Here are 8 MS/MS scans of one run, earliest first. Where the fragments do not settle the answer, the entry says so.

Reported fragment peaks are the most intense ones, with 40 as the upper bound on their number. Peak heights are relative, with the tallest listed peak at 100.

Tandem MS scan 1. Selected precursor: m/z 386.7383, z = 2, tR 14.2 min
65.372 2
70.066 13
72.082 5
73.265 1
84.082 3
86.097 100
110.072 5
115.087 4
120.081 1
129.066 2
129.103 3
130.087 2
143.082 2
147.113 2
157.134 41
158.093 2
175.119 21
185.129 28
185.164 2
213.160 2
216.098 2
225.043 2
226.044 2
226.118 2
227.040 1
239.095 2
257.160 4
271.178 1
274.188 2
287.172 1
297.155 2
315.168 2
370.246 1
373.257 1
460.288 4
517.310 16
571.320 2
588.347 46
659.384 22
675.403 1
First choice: LAAGSVVR (confident)
Fragment assignments: imm L/I 86.10, y6 588.35, a2 157.13, b2 185.13, y7 659.38, y1 175.12, y5 517.31, imm V 72.08, y2-NH3 257.16, internal-AA-CO 115.09, y4 460.29, internal-AA 143.08, y2 274.19, internal-AGS 216.10, internal-AGSV 315.17, y6-NH3 571.32, y1-NH3 158.09, internal-AG 129.07, y3 373.26

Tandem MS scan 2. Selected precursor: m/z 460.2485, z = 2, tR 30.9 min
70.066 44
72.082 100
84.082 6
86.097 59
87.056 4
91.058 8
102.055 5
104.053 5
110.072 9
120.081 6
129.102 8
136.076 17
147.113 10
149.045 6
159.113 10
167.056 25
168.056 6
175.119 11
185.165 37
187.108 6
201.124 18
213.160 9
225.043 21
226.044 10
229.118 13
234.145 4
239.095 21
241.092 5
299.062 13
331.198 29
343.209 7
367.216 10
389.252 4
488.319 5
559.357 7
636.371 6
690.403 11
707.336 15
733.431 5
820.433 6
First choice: VLNFDPSK (likely)
Fragment assignments: imm V 72.08, imm L/I 86.10, imm P 70.07, a2 185.17, y3 331.20, y6 707.34, y1 147.11, b2 213.16, y1-H2O 129.10, imm F 120.08, imm K-NH3 84.08, imm N 87.06, y2 234.15

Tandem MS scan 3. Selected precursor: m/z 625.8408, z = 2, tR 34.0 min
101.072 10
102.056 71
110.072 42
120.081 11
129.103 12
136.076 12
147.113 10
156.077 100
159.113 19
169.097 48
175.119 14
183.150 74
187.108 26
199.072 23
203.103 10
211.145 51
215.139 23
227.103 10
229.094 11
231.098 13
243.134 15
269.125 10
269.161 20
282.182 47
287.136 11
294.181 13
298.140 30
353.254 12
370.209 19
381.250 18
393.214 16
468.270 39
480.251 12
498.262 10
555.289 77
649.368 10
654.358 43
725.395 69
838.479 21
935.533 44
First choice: VSEPLAVGQTIH (confident)
Fragment assignments: y1 156.08, y5 555.29, internal-PL-CO 183.15, imm E 102.06, y7 725.40, internal-PL 211.15, b2-H2O 169.10, internal-PLA 282.18, y9 935.53, y6 654.36, imm H 110.07, y9++ 468.27, b3-H2O 298.14, b2 187.11, internal-TI 215.14, y8 838.48, y2 269.16, y3 370.21, a2 159.11, internal-PLAV 381.25, internal-GQT 287.14, imm Q 101.07, internal-EP 227.10, internal-GQT-H2O 269.13

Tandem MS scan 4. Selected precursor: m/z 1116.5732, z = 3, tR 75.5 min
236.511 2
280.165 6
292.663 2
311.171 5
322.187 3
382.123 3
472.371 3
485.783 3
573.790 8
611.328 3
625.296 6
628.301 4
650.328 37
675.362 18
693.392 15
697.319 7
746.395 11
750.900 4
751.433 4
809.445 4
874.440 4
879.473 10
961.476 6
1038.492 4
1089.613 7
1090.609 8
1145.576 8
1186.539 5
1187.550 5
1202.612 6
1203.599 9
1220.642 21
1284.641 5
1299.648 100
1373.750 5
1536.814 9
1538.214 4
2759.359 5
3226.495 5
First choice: APVNPTIWPLMPTVSGADSLPGPSSQAPQQFR with an M+1 precursor (probable)
Fragment assignments: y12 1299.65, y12++ 650.33, b11 1220.64, y5 675.36, b7 693.39, y6 746.40, b8 879.47, y10 1145.58, b10 iso1 1090.61, b10 1089.61, y8 961.48, y11 1202.61, internal-PVN 311.17, y7 874.44, y2 322.19

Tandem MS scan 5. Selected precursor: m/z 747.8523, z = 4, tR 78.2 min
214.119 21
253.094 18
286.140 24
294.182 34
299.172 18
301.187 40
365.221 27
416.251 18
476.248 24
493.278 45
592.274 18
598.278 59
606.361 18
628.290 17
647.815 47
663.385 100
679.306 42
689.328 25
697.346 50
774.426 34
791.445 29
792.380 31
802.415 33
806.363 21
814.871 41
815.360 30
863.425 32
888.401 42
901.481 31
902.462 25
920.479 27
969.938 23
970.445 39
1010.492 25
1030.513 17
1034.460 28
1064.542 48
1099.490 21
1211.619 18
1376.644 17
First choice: NVNYHSFC(+57.02)QLLHDFYEEQGIQAFK with an M+1 precursor (confident)
Fragment assignments: y6 663.39, y4 493.28, b14++ 888.40, b13++ 814.87, b15++ iso1 970.45, y7-NH3 774.43, y2 294.18, y7 791.45, b16++ 1034.46, y3 365.22, y8 920.48, y4-NH3 476.25, b15++ 969.94, b2 214.12, y5 606.36, internal-QGI 299.17, internal-HD 253.09, b5 628.29, b11 1376.64

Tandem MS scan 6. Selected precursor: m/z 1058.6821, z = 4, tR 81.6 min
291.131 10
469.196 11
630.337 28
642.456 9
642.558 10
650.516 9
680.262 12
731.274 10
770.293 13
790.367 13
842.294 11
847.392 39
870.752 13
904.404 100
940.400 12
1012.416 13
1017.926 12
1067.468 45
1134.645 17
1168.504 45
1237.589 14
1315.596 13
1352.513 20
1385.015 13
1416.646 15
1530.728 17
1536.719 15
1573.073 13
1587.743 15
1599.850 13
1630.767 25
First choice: QDAGPC(+57.02)ETYSDQWFYNAFSQEC(+57.02)ETFTYGGC(+57.02)GGNLNR with an M+2 precursor (likely) or QDAGPC(+57.02)ETYSDQWFYN(+0.98)AFSQEC(+57.02)ETFTYGGC(+57.02)GGNLNR with an M+1 precursor (unlikely)
Fragment assignments, taking the likeliest candidate: y9 904.40, y11 1168.50, y10 1067.47, y8 847.39, y6 630.34, b12 1352.51, y13 1416.65, y12 1315.60, y7 790.37, b5 469.20, b8-NH3 842.29

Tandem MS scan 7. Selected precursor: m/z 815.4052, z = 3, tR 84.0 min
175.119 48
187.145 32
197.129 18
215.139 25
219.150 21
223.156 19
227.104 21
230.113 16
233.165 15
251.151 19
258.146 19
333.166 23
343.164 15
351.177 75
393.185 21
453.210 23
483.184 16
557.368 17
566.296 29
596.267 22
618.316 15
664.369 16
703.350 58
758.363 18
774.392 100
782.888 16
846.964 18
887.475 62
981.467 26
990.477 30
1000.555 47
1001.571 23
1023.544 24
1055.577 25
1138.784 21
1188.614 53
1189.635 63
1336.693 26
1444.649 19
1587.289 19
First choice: VNHIGDWGTQFGMLIAHLYDR with an M+1 precursor (confident)
Fragment assignments: y6 774.39, b3 351.18, y7 887.48, y5 703.35, y10 1188.61, y1 175.12, y8 1000.56, y17++ 990.48, y4 566.30, y17-H2O++ 981.47, y3 453.21, b3-H2O 333.17, internal-HI 251.15, internal-HI-CO 223.16, internal-TQ 230.11

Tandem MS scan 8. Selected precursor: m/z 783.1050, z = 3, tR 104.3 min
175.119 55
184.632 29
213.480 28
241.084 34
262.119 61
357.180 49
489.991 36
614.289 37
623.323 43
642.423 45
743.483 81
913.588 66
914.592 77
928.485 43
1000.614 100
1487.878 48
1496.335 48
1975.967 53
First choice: NFSPSVILSC(+57.02)AGLSGITALLGIR with an M+1 precursor (probable)
Fragment assignments: y10 1000.61, y7 743.48, y9 iso1 914.59, y9 913.59, b2 262.12, y1 175.12, y6 642.42, b9-NH3 928.49, b6-H2O 614.29

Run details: The proteins were cleaved with trypsin. Dissociation method: HCD.